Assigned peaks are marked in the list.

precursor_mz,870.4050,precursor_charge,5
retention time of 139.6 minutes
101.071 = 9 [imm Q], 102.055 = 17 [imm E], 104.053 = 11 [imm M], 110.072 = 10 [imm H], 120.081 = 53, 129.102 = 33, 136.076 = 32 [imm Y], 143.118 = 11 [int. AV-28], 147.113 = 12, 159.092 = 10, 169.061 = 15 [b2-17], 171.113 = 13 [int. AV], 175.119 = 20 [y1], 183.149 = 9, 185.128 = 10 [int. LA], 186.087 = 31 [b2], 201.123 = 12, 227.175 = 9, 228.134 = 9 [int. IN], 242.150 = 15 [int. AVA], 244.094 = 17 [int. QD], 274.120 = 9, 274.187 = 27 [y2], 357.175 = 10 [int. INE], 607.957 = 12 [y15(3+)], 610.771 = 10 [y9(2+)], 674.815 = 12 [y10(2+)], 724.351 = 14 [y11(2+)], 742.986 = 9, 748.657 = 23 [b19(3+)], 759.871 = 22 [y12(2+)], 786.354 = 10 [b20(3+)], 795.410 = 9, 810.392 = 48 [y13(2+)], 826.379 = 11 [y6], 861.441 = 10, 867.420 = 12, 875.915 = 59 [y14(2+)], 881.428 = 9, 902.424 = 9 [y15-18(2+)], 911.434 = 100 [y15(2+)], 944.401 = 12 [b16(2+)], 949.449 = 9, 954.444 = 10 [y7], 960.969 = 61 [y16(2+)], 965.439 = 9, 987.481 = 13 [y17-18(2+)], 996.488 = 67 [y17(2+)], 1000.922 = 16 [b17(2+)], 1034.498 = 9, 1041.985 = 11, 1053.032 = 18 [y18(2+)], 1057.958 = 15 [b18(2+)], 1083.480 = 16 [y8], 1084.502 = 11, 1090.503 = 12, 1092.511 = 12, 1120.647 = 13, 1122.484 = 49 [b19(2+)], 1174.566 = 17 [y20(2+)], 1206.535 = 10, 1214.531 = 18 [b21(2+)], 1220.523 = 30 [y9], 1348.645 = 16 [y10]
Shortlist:
1. GQDM(ox)ETEAHQNKLEEMINELAVAMTAVKHEQEYMEVR - tentative
2. GQDMETEAHQNKLEEM(ox)INELAVAMTAVKHEQEYMEVR - tentative
Same sequence; the site is what is uncertain.
Source protein: Transmembrane emp24 domain-containing protein 2 (Tmed2, Q9R0Q3) | Observed mass: 4346.989 Da

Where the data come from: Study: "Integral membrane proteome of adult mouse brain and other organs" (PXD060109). In terms of species, the sample is from Mus musculus. Recorded for this sample: genotype: wild type; material: lung; extract: integral membrane fraction (carbonate-extracted); time: adult. For digestion, trypsin was used.